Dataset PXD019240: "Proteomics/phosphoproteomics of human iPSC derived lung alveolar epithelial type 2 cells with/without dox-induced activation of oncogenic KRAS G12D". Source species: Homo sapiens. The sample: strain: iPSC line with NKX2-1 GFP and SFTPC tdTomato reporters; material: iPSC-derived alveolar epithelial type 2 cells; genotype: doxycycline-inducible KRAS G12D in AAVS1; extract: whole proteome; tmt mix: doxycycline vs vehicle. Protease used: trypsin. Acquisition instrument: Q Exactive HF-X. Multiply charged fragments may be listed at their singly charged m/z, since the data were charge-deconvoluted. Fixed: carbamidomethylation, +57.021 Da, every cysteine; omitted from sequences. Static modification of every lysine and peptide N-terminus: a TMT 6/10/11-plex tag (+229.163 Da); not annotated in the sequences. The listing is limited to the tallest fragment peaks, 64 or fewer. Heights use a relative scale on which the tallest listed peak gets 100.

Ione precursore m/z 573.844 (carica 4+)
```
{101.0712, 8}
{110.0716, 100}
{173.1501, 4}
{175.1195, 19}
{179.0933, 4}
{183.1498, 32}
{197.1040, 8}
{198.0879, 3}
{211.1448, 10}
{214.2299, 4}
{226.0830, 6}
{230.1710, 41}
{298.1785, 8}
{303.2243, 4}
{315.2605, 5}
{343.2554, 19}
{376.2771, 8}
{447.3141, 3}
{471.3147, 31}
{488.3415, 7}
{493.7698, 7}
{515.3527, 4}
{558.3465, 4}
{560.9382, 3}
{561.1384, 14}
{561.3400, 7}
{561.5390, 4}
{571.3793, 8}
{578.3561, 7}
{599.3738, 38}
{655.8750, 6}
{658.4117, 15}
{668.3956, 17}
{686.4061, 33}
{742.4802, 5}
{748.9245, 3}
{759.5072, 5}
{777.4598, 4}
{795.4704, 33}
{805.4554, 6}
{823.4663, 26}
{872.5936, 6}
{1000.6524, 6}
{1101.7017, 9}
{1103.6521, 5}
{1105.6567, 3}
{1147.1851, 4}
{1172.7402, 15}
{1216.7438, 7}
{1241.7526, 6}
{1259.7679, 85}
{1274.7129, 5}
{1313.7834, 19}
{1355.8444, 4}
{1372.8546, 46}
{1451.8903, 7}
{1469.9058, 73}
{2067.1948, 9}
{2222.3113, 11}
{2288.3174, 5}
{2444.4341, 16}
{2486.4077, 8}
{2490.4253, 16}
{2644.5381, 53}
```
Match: LQQSHPLSATQIQVKR
Confidence: 99%
Backbone bonds with an ion: 13 of 15
Fragment assignments: {"y_1 +R": 175.1195, "y_4 +QVK": 759.5072, "y_5 +I": 872.5936, "y_6 +Q": 1000.6524, "y_7 +T": 1101.7017, "y_8 +A": 1172.7402, "y_9 +S": 1259.7679, "y_10 +L": 1372.8546, "y_11 +P": 1469.9058, "b_1 +L": 343.2554, "b_2 +Q": 471.3147, "b_3 +Q": 599.3738, "b_4 +S": 686.4061, "b_5 +H": 823.4663, "y_2-NH3": 515.3527, "y_4-NH3": 742.4802, "y_8-NH3²⁺": 578.3561, "y_9-H2O": 1241.7526, "y_11-H2O": 1451.8903, "y_12-NH3²⁺": 795.4704, "b_4-H2O": 668.3956, "b_5-H2O": 805.4554, "b_10-H2O": 1274.7129, "a_1": 315.2605, "a_3": 571.3793, "a_4": 658.4117, "internal PL-CO": 183.1498, "internal PL": 211.1448, "internal PLS": 298.1785, "Imm-Q": 101.0712, "Imm-H": 110.0716, "cleaved tag": 230.1710}